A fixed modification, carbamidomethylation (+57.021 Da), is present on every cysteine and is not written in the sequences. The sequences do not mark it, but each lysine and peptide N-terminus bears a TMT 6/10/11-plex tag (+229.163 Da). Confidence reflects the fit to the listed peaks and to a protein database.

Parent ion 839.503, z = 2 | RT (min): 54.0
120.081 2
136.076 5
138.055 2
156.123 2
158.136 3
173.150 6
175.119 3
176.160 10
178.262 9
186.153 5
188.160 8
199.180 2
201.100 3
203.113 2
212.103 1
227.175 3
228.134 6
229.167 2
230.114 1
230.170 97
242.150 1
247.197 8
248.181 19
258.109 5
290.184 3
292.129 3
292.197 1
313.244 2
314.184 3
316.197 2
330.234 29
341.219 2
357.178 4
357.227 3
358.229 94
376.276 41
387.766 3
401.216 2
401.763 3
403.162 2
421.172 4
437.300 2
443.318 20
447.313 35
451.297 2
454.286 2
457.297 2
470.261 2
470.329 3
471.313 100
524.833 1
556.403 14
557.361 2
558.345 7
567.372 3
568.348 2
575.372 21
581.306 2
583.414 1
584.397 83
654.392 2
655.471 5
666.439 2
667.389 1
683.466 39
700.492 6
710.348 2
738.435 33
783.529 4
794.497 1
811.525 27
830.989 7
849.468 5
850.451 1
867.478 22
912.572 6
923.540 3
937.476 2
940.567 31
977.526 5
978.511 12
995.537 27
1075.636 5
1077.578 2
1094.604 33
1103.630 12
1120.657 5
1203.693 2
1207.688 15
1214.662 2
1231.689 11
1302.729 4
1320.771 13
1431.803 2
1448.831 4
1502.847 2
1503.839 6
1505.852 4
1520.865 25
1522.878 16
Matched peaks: imm(Y) 136.076, int LI-CO 199.180, int LI 227.175, int VQ 228.134, int QE-CO 230.114, intact tag 230.170, int QE 258.109, int YQ 292.129, a1 330.234, int IVQ 341.219, int VQE 357.178, b1 358.229, y1 376.276, int QEY-H2O 403.162, int QEY 421.172, a2 443.318, y2 447.313, b2-NH3 454.286, int IVQE 470.261, b2 471.313, a3 556.403, y3-H2O 557.361, y3-NH3 558.345, b3-NH3 567.372, y3 575.372, b3 584.397, a4 655.471, b4-NH3 666.439, b4 683.466, y4 738.435, a5 783.529, b5-NH3 794.497, b5 811.525, p-NH3(2+) 830.989, y5-H2O 849.468, y5-NH3 850.451, y5 867.478, a6 912.572, b6-NH3 923.540, b6 940.567, y6-H2O 977.526, y6-NH3 978.511, y6 995.537, a7 1075.636, y7-NH3 1077.578, y7 1094.604, b7 1103.630, a8 1203.693, y8 1207.688, b8-NH3 1214.662, b8 1231.689, b9 1302.729, y9 1320.771
Sequence: QLIVQEYQAK
Certainty: confident
PTMs: only the fixed ones | Chemical formula: C71[13C]8H130N16[15N]2O21 | Monoisotopic mass: 1676.9867 Da | Neutral mass: 1676.991 Da | Residues the ladder does not order: none

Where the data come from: Species: Cricetulus griseus. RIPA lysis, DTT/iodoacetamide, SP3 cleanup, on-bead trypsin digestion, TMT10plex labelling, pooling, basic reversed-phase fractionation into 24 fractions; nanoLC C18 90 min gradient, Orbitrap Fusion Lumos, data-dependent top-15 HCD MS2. Experimental condition: tmt channels: CHO-K1-IgG cells, CHL-YN-IgG cells, lung tissue (triplicates); fraction: 12. The enzyme used for digestion was trypsin. Fragmentation by HCD; spectra measured on Orbitrap Fusion Lumos.